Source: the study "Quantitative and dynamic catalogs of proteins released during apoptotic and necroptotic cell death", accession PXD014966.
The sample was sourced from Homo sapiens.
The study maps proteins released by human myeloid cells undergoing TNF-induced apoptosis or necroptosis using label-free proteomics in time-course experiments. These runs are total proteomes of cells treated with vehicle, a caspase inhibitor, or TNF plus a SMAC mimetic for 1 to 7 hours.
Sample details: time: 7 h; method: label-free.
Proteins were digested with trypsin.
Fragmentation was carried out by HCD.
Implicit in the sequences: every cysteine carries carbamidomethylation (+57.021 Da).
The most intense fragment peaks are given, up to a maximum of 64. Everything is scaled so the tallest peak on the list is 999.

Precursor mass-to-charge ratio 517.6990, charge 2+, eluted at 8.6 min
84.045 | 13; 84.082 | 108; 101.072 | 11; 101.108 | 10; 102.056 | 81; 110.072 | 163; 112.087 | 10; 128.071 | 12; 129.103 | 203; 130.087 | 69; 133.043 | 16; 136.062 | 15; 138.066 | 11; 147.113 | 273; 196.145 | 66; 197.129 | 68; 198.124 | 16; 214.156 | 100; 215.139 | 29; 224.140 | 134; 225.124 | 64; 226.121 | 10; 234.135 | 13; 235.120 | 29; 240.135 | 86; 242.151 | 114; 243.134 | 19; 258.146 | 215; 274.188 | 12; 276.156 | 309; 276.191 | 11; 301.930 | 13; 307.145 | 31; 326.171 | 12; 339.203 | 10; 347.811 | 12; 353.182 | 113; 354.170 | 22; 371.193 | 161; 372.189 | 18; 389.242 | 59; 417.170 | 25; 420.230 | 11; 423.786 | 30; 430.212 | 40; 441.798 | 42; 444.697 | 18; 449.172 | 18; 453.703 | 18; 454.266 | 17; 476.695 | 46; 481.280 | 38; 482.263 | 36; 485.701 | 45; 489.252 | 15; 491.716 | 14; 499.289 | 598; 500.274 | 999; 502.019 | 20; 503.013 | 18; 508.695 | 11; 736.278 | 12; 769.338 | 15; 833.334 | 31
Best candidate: HPDDEM(ox)M(ox)K (90%)
Mods: oxidation on M6 and oxidation on M7
Chemical formula: C40H63N11O17S2
Precursor mass error: -1.0 ppm
Share of listed intensity explained: 22%
Bond coverage: 3 of 7
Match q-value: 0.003
Protein: Cartilage-associated protein (CRTAP, O75718)
Residues: 175-182
Interpreted peaks:
84.045 | 13 [Imm-E-H2O]; 84.082 | 108 [Imm-K-NH3]; 101.072 | 11 [?]; 101.108 | 10 [Imm-K]; 102.056 | 81 [Imm-E]; 110.072 | 163 [Imm-H]; 112.087 | 10 [?]; 128.071 | 12 [?]; 129.103 | 203 [y_1-H2O]; 130.087 | 69 [y_1-NH3]; 133.043 | 16 [?]; 136.062 | 15 [?]; 138.066 | 11 [?]; 147.113 | 273 [y_1]; 196.145 | 66 [?]; 197.129 | 68 [?]; 198.124 | 16 [?]; 214.156 | 100 [?]; 215.139 | 29 [?]; 224.140 | 134 [?]; 225.124 | 64 [?]; 226.121 | 10 [?]; 234.135 | 13 [?]; 235.120 | 29 [b_2]; 240.135 | 86 [?]; 242.151 | 114 [?]; 243.134 | 19 [?]; 258.146 | 215 [?]; 274.188 | 12 [?]; 276.156 | 309 [?]; 276.191 | 11 [?]; 301.930 | 13 [?]; 307.145 | 31 [?]; 326.171 | 12 [?]; 339.203 | 10 [?]; 347.811 | 12 [?]; 353.182 | 113 [?]; 354.170 | 22 [?]; 371.193 | 161 [?]; 372.189 | 18 [?]; 389.242 | 59 [?]; 417.170 | 25 [y_7-CH4SO++]; 420.230 | 11 [?]; 423.786 | 30 [?]; 430.212 | 40 [?]; 441.798 | 42 [?]; 444.697 | 18 [?]; 449.172 | 18 [y_7++]; 453.703 | 18 [?]; 454.266 | 17 [?]; 476.695 | 46 [?]; 481.280 | 38 [?]; 482.263 | 36 [?]; 485.701 | 45 [p-CH4SO++]; 489.252 | 15 [?]; 491.716 | 14 [?]; 499.289 | 598 [?]; 500.274 | 999 [?]; 502.019 | 20 [?]; 503.013 | 18 [?]; 508.695 | 11 [p-H2O++]; 736.278 | 12 [y_6-CH4SO]; 769.338 | 15 [?]; 833.334 | 31 [y_7-CH4SO]